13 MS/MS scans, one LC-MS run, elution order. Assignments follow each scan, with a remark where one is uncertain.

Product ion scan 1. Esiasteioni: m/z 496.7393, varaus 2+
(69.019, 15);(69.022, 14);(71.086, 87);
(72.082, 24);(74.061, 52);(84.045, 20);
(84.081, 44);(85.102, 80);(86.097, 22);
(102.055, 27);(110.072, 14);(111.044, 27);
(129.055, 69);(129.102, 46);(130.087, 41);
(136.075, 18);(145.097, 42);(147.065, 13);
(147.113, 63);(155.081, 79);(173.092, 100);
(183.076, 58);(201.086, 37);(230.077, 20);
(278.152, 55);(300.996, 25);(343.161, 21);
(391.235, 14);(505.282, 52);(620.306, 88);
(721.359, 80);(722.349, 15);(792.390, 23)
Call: EAATN(+0.98)NLMK (confidence 90%); alternatively EAATNN(+0.98)LMK (confidence 10%)
Calculated monoisotopic mass: 991.4644 Da; Bond coverage: 7 of 8; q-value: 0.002
Ion assignments (top candidate):
74.061  immonium T
84.045  immonium E-H2O
84.081  immonium K-NH3
86.097  immonium L/I
102.055  a1
129.102  y1-H2O
130.087  y1-NH3
147.113  y1
173.092  a2
183.076  b2-H2O
201.086  b2
230.077  int. N(+0.98)N
278.152  y2
343.161  int. N(+0.98)NL
391.235  y3
505.282  y4
620.306  y5
721.359  y6
792.390  y7

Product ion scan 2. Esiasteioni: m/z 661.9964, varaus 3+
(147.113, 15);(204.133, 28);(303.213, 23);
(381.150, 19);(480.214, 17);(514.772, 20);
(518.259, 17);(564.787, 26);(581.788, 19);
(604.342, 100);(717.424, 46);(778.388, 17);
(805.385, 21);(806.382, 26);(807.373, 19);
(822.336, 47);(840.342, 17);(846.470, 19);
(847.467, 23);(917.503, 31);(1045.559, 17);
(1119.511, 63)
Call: ENHVTN(+0.98)GSVQAELSVDRK (confidence 90%)
Calculated monoisotopic mass: 1982.9657 Da; Bond coverage: 10 of 17
Ion assignments:
147.113  y1
303.213  y2
381.150  b3
480.214  b4
514.772  y9-NH3 2+
604.342  y5
717.424  y6
822.336  b8-H2O
840.342  b8
846.470  y7
917.503  y8
1045.559  y9

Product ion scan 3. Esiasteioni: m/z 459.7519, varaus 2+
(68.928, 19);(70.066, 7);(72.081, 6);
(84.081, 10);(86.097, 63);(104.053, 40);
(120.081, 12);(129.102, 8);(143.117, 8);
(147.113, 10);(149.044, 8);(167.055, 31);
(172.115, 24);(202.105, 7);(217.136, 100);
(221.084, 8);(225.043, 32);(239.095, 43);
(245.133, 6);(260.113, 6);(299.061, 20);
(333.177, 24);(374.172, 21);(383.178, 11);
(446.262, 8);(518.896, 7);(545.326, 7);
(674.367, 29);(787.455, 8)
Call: MIEVLGEK (confidence 99%)
Calculated monoisotopic mass: 917.4892 Da; Bond coverage: 6 of 7; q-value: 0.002
Ion assignments:
72.081  immonium V
84.081  immonium K-NH3
86.097  immonium L/I
104.053  immonium M
129.102  y1-H2O
147.113  y1
217.136  a2
245.133  b2
333.177  y3
374.172  b3
446.262  y4
545.326  y5
674.367  y6
787.455  y7

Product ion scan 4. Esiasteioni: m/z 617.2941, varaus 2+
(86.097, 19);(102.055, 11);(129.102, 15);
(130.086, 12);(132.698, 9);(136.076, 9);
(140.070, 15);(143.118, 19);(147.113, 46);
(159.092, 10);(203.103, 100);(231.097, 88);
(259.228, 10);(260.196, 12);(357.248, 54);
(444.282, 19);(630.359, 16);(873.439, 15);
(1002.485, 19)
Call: TEEQDWSPLK selected as M+1 (confidence 99%)
Calculated monoisotopic mass: 1231.5721 Da; Bond coverage: 7 of 9; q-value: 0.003
Ion assignments:
86.097  immonium L/I
102.055  immonium E
129.102  y1-H2O
130.086  y1-NH3
147.113  y1
159.092  immonium W
203.103  a2
231.097  b2
260.196  y2
357.248  y3
444.282  y4
630.359  y5
873.439  y7
1002.485  y8

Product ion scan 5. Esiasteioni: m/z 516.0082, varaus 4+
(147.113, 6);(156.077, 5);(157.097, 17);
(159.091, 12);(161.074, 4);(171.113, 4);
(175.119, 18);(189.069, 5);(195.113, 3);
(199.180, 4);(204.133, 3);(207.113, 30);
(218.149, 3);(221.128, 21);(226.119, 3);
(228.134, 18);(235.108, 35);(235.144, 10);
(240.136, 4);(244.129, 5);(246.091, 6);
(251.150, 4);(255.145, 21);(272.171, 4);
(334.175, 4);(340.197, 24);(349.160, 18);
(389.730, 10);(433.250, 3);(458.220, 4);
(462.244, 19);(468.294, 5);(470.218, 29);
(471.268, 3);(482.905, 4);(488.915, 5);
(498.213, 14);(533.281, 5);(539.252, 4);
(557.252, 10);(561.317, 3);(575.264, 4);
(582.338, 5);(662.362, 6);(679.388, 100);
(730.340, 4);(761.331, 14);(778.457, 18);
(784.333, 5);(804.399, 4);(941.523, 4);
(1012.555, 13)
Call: DKETTEGMGVAYVPNHIAK selected as M+1 (confidence 99%)
Calculated monoisotopic mass: 2059.0044 Da; Bond coverage: 11 of 18; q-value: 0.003
Ion assignments:
147.113  y1
218.149  y2
226.119  b2-H2O
228.134  int. GVA
244.129  b2
246.091  int. GMG
334.175  int. VAY
340.197  y6 2+
349.160  int. PNH
389.730  y7 2+
462.244  int. PNHI
468.294  y4
471.268  y8 2+
533.281  int. PNHIA
557.252  b5-H2O
575.264  b5
582.338  y5
662.362  y6-NH3
679.388  y6
761.331  b7
778.457  y7
941.523  y8
1012.555  y9

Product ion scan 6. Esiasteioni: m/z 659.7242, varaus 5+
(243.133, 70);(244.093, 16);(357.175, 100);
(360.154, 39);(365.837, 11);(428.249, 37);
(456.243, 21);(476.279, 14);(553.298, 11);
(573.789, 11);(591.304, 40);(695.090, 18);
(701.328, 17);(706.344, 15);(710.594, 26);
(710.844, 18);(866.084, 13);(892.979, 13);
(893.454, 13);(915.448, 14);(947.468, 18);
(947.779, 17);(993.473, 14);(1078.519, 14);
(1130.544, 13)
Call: IENVPFDVTVLHQSPAM(+15.99)AAQHGMVDN(+0.98)GSGKK (confidence 75%); alternatively IENVPFDVTVLHQSPAMAAQHGM(+15.99)VDN(+0.98)GSGKK (confidence 10%)
Ion assignments (top candidate):
243.133  b2
244.093  int. EN
357.175  b3
360.154  int. PFD
428.249  a4
456.243  b4
476.279  y5
553.298  b5
591.304  y6
706.344  y7
993.473  y10
1130.544  y11

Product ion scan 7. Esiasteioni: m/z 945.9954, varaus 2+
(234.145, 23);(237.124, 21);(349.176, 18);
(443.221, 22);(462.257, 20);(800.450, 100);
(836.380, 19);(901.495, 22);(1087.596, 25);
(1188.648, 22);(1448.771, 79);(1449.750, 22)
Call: LASGNPYTSVTPQIIN(+0.98)SK (confidence 90%)
Calculated monoisotopic mass: 1889.9735 Da; Bond coverage: 8 of 17; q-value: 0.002
Ion assignments:
234.145  y2
349.176  y3
443.221  b5
462.257  y4
800.450  y7
901.495  y8
1087.596  y10
1188.648  y11
1448.771  y13

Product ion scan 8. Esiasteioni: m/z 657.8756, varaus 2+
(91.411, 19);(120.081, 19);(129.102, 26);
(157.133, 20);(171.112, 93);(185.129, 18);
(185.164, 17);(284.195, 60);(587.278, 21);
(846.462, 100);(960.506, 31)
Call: VALANPDQFVLK (confidence 90%)
Calculated monoisotopic mass: 1313.7343 Da; Bond coverage: 4 of 11; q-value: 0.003
Ion assignments:
120.081  immonium F
129.102  y1-H2O
157.133  int. AL-CO
171.112  b2
185.129  int. AL
284.195  b3
587.278  int. PDQFV
846.462  y7
960.506  y8

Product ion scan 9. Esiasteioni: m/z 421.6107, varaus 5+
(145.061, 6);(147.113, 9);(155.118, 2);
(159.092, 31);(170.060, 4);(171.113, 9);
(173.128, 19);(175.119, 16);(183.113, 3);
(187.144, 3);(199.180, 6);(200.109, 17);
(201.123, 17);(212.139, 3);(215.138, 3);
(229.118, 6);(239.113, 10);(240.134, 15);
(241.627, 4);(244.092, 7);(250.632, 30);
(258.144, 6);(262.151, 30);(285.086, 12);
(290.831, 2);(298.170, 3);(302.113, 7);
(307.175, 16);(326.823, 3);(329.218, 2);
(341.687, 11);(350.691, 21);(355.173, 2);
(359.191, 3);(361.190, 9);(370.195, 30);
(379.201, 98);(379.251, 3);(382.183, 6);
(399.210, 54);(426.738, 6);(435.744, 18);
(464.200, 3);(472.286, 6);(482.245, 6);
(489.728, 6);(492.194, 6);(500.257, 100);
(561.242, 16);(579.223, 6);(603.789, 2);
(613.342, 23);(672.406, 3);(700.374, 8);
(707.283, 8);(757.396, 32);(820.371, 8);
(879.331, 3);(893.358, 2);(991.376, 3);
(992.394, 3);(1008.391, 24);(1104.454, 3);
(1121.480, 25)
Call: CQKICDQWDLLGSLTHSR selected as M+1 (confidence 90%)
Calculated monoisotopic mass: 2102.0037 Da; Bond coverage: 8 of 17; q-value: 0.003
Ion assignments:
145.061  int. GS
159.092  immonium W
171.113  int. LG
173.128  int. SL-CO
175.119  y1
183.113  int. SL-H2O
187.144  int. LT-CO
200.109  y3 2+
201.123  int. SL
215.138  int. LT
229.118  int. DL
239.113  int. TH
240.134  int. LGS-H2O
241.627  y4-H2O 2+
244.092  int. DQ
250.632  y4 2+
258.144  int. LGS
262.151  y2
290.831  y8 3+
298.170  y5-H2O 2+
302.113  int. WD
307.175  y5 2+
341.687  y6-H2O 2+
350.691  y6 2+
359.191  int. GSLT
370.195  y7-H2O 2+
379.201  y7 2+
382.183  y3-NH3
399.210  y3
426.738  y8-H2O 2+
435.744  y8 2+
482.245  y4-H2O
500.257  y4
613.342  y5
700.374  y6
757.396  y7

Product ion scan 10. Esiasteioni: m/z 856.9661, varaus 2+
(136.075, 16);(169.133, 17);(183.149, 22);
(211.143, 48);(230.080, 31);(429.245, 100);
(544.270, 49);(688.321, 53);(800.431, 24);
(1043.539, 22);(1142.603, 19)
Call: LPVGGFVELIGSN(+0.98)GPQK (confidence 90%)
Calculated monoisotopic mass: 1711.9145 Da; Bond coverage: 7 of 16; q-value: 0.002
Ion assignments:
183.149  a2
211.143  b2
429.245  y4
544.270  y5
688.321  y7
800.431  y16 2+
1043.539  y10
1142.603  y11

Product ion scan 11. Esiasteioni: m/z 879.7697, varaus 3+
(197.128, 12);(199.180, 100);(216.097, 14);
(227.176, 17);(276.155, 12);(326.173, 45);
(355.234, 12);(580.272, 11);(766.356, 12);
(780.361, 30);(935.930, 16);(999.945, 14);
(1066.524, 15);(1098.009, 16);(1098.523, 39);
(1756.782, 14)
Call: IIQSPVEIGYDAM(+15.99)HAEFVNMVEK selected as M+1 (confidence 85%)
Calculated monoisotopic mass: 2635.2662 Da; Bond coverage: 7 of 22; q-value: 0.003
Ion assignments:
197.128  int. PV
199.180  a2
216.097  int. QS
227.176  b2
276.155  y2
326.173  int. PVE
355.234  b3
999.945  y17 2+
1066.524  y9
1098.009  y19 2+
1756.782  y15

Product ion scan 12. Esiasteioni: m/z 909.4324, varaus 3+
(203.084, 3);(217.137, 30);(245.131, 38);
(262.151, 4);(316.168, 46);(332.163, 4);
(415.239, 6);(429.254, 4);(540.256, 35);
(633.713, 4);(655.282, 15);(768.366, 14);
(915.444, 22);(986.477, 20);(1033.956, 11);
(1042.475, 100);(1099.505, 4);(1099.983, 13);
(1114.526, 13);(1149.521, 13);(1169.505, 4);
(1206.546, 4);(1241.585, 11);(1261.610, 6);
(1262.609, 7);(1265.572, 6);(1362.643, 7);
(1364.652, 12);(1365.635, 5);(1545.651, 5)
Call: IMAIVDPNNSGMVTFQAFIDFMSR plus a sodium ion in place of a proton (+21.982 Da), site not determined (confidence 90%)
Ion assignments:
203.084  int. MA
217.137  a2
245.131  b2
262.151  y2
316.168  b3
332.163  int. MVT
415.239  int. MAIV
429.254  b4
540.256  y4
655.282  y5
768.366  y6
915.444  y7
986.477  y8
1099.983  y19 2+
1114.526  y9
1149.521  y20 2+
1241.585  y22 2+
1261.610  y10
1262.609  y10 isotope
1265.572  b12
1362.643  y11
1364.652  b13

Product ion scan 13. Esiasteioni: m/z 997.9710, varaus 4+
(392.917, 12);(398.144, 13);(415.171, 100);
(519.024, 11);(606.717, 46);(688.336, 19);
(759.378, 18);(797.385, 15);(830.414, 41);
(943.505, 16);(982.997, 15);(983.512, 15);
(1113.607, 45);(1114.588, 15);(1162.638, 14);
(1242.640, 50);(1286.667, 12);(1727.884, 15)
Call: NNWMEGAMEDLQDMFIVHTIEEIEGLIAAHEQFK (confidence 90%)
Calculated monoisotopic mass: 3987.8481 Da; Bond coverage: 9 of 33; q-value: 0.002
Ion assignments:
398.144  b3-NH3
415.171  b3
688.336  y5
759.378  y6
830.414  y7
943.505  y8
982.997  y17 2+
1113.607  y10
1162.638  y20 2+
1242.640  y11

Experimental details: Sample organism: Xenopus laevis. Proteins were proteolysed with trypsin. MS/MS acquired on Q Exactive Plus.